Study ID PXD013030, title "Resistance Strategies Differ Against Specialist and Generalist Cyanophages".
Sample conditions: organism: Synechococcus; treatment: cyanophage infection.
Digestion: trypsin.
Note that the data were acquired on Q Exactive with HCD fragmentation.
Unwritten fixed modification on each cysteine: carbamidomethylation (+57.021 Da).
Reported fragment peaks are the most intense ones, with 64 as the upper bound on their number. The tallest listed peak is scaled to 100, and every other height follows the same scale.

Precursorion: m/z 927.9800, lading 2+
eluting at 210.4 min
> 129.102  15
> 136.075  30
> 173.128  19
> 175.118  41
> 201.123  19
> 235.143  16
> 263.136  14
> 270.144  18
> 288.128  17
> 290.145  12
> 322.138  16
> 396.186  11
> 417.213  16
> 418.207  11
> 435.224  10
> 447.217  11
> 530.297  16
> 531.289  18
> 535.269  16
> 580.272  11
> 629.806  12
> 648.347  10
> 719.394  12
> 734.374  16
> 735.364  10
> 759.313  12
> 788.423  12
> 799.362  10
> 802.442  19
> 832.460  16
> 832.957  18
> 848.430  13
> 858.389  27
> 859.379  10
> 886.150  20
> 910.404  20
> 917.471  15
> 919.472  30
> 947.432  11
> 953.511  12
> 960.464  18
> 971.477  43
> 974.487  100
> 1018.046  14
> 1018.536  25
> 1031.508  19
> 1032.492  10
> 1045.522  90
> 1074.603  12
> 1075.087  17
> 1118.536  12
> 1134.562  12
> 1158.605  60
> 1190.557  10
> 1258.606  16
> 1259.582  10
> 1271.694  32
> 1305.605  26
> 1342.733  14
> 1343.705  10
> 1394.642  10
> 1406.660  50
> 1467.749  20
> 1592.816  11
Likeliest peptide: no confident match
Measured neutral mass: 1853.945 Da